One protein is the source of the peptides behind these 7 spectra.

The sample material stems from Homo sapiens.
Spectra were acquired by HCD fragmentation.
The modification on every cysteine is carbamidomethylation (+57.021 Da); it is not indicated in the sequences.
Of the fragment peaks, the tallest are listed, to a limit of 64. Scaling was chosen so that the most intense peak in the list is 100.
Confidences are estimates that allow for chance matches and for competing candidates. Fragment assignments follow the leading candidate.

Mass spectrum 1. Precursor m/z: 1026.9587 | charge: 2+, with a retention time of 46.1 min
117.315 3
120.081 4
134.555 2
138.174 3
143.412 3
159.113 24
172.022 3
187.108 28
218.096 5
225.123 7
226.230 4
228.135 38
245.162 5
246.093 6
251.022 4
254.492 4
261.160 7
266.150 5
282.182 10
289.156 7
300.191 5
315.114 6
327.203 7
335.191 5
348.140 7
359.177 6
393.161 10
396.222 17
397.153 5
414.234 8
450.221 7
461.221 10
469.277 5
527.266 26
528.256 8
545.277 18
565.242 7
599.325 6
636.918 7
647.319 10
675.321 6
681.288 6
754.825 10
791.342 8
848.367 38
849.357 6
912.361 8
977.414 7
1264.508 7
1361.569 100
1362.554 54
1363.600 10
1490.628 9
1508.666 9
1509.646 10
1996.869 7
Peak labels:
120.081,Imm-F
159.113,a2
187.108,b2
218.096,int. NM-28
228.135,int. LN
246.093,int. NM
282.182,b3-18
300.191,b3
327.203,int. VLN
335.191,y3
359.177,int. LNM
393.161,int. NMF
396.222,b4-18
414.234,b4
450.221,y4
527.266,b5-18
528.256,b5-17
545.277,b5
565.242,y5
675.321,b6-17
681.288,y13(2+)
754.825,y14(2+)
791.342,y7
848.367,y8
977.414,y9
1264.508,y12
1361.569,y13
1490.628,y14-18
1508.666,y14
Top candidate: SVLNMFPGTEEGPEDDSTK - high

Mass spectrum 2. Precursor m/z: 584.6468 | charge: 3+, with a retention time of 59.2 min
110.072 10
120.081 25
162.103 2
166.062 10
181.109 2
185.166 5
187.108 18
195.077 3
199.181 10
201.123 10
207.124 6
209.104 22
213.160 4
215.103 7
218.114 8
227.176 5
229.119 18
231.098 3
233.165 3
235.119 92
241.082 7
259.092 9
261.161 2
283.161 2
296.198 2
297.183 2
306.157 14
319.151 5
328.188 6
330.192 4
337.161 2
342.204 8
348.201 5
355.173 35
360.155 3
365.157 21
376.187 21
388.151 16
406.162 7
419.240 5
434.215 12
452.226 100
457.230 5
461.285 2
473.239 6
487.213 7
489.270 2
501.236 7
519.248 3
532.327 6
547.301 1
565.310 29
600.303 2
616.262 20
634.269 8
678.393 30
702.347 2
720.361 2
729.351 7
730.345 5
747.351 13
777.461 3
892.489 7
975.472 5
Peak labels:
110.072,Imm-H
120.081,Imm-F
181.109,int. HA-28
185.166,int. VL-28
187.108,int. DV-28
199.181,int. LL-28
201.123,int. LD-28
207.124,int. PH-28
209.104,int. HA
213.160,int. VL
215.103,int. DV
218.114,y2
227.176,int. LL
229.119,int. LD
231.098,a2
233.165,int. FL-28
235.119,int. PH
241.082,b2-18
259.092,b2
261.161,int. FL
283.161,y5(2+)
306.157,int. PHA
328.188,int. LDV
337.161,y3-18
342.204,int. LDL
348.201,int. LPH
355.173,y3
376.187,int. FLD
388.151,b3-18
406.162,b3
419.240,int. LPHA
434.215,y4-18
452.226,y4
457.230,int. DLLD
461.285,int. LLPH
489.270,int. FLDL
501.236,b4-18
519.248,b4
565.310,y5
616.262,b5-18
634.269,b5
678.393,y6
729.351,b6-18
747.351,b6
777.461,y7
892.489,y8
975.472,b8
Top candidate: EEFLDLLDVLLPHAQ - high

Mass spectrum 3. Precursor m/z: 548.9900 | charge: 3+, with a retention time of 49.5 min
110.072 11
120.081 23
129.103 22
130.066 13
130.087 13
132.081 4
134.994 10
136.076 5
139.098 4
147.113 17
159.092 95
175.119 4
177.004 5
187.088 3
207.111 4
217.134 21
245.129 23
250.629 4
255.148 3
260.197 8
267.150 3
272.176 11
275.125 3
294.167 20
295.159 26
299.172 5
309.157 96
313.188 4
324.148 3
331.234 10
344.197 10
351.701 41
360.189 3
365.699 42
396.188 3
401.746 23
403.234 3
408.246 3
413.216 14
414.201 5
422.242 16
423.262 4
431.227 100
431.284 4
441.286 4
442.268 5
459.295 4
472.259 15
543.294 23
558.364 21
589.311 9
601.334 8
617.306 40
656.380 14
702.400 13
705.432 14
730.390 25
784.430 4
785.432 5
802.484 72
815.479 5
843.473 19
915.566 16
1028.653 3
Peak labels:
110.072,Imm-H
120.081,Imm-F
129.103,y1-18
130.087,y1-17
147.113,y1
159.092,Imm-W
207.111,b3-18(2+)
217.134,int. PF-28
245.129,int. PF
260.197,y2
275.125,int. HH
294.167,b2
299.172,int. VQA
309.157,b4(2+)
313.188,int. QAL
324.148,int. HW
331.234,y3
344.197,int. PFV
365.699,b5(2+)
401.746,y7(2+)
403.234,a3
413.216,b3-18
414.201,b3-17
422.242,b6(2+)
431.227,b3
441.286,y4-18
442.268,y4-17
459.295,y4
472.259,int. PFVQ
543.294,int. PFVQA
558.364,y5
589.311,a4
617.306,b4
656.380,int. PFVQAL
702.400,a5
705.432,y6
730.390,b5
802.484,y7
815.479,a6
843.473,b6
915.566,y8
1028.653,y9
Top candidate: RHHWILPFVQALK - high

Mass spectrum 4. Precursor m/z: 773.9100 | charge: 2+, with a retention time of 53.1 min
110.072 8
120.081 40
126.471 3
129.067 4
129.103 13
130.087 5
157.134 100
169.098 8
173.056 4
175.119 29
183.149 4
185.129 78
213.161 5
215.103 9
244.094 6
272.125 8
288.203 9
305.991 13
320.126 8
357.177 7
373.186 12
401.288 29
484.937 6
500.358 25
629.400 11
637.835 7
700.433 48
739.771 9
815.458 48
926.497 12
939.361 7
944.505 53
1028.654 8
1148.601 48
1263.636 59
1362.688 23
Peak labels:
120.081,Imm-F
157.134,a2
173.056,int. DG
175.119,y1
185.129,b2
213.161,int. IV
215.103,int. VD
272.125,int. VDG
288.203,y2
320.126,int. DGF
401.288,y3
500.358,y4
629.400,y5
700.433,y6
815.458,y7
926.497,y8-18
944.505,y8
1148.601,y10
1263.636,y11
1362.688,y12
Top candidate: AIVDGFEDAEVLLR - high

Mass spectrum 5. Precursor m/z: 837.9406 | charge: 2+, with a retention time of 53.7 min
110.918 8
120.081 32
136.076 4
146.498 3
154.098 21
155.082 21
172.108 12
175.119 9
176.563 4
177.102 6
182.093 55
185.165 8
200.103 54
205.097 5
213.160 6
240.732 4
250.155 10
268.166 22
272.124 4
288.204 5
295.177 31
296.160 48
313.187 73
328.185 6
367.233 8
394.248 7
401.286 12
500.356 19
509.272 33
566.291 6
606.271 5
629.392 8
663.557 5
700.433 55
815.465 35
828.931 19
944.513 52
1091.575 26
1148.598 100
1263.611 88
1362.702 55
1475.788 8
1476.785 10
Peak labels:
120.081,Imm-F
172.108,a2
175.119,y1
177.102,int. GF-28
182.093,b2-18
185.165,int. IV-28
200.103,b2
205.097,int. GF
213.160,int. IV
272.124,int. VDG
288.204,y2
295.177,b3-18
296.160,b3-17
313.187,b3
328.185,int. IVD
394.248,b4-18
401.286,y3
500.356,y4
509.272,b5-18
566.291,b6-18
629.392,y5
700.433,y6
815.465,y7
828.931,parent-18(2+)
944.513,y8
1091.575,y9
1148.598,y10
1263.611,y11
1362.702,y12
1475.788,y13
1476.785,y13 13C
Top candidate: QAIVDGFEDAEVLLR - high

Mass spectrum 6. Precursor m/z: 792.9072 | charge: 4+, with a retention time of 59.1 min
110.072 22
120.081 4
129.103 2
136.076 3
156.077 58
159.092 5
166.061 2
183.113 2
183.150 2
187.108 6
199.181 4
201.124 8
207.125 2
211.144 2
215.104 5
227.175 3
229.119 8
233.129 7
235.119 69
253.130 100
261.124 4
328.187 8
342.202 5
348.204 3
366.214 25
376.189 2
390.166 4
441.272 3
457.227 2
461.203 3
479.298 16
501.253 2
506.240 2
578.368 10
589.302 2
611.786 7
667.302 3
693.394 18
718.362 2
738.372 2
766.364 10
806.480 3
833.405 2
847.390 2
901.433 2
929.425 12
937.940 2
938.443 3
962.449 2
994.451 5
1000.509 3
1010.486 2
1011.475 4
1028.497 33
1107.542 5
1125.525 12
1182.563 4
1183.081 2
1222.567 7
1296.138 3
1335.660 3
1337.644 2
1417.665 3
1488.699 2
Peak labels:
110.072,Imm-H
120.081,Imm-F
136.076,Imm-Y
156.077,y1
159.092,Imm-W
183.150,int. LP-28
187.108,int. DV-28
199.181,int. LL-28
201.124,int. LD-28
211.144,int. LP
215.104,int. DV
227.175,int. LL
229.119,int. LD
233.129,int. PY-28
235.119,y2-18
253.130,y2
261.124,int. PY
328.187,int. LDV
342.202,int. LDL
348.204,y3-18
366.214,y3
376.189,int. FLD
390.166,int. PYE
441.272,int. LLDV
457.227,int. DLLD
461.203,int. PYEA
479.298,y4
506.240,b9-17(2+)
578.368,y5
589.302,int. PYEAK
667.302,b6
693.394,y6
738.372,a7
766.364,b7
806.480,y7
901.433,a8
929.425,b8
937.940,b16(2+)
938.443,b16(2+) 13C
1000.509,a9
1010.486,b9-18
1011.475,b17(2+)
1028.497,b9
1107.542,b10-18
1125.525,b19(2+)
1296.138,b22(2+)
1417.665,b12
1488.699,b13
Top candidate: GNWATHVYVPYEAKEEFLDLLDVLLPH - high

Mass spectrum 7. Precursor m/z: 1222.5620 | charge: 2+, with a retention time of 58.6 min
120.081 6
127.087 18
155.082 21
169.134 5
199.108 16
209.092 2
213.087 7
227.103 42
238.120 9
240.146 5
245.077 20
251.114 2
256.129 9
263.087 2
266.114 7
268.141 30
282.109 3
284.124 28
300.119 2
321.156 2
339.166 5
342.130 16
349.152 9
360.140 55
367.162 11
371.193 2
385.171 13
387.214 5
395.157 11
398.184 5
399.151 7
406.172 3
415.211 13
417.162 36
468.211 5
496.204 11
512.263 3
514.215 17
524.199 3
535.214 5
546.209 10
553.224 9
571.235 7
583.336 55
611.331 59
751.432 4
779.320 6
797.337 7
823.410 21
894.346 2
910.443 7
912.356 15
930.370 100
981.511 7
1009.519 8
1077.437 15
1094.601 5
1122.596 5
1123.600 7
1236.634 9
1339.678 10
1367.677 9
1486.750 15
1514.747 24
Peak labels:
120.081,Imm-F
127.087,int. PG-28
155.082,int. PG
199.108,int. PE-28
209.092,int. PE-18
213.087,int. PD
227.103,int. PE
238.120,int. PGT-18
240.146,a2
245.077,y2-18
251.114,b2-17
256.129,int. PGT
263.087,y2
266.114,int. EGP-18
268.141,b2
282.109,int. PDS-18
284.124,int. EGP
300.119,int. PDS
342.130,y3-18
360.140,y3
385.171,int. PGTE
387.214,a3
398.184,b3-17
399.151,y4-18
415.211,b3
417.162,y4
512.263,b4
514.215,int. PGTEE
546.209,y5
571.235,int. PGTEEG
583.336,a5
611.331,b5
823.410,b7
910.443,b8
912.356,y9-18
930.370,y9
981.511,a9
1009.519,b9
1077.437,y10
1094.601,a10
1122.596,b10
1123.600,b10 13C
1236.634,b11
1339.678,a12
1367.677,b12
1486.750,a13
1514.747,b13
Top candidate: (-17.03)-QRFPVPDSVLNMFPGTEEGPED - high

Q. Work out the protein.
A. U6 snRNA phosphodiesterase 1 (USB1, Q9BQ65).

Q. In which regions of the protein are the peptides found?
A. QRFPVPDSVLNMFPGTEEGPED (41-62), SVLNMFPGTEEGPEDDSTK (48-66), GNWATHVYVPYEAKEEFLDLLDVLLPH (79-105), EEFLDLLDVLLPHAQ (93-107), RHHWILPFVQALK (130-142), QAIVDGFEDAEVLLR (231-245), AIVDGFEDAEVLLR (232-245).

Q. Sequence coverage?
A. 31% of the sequence (83 out of 265 residues).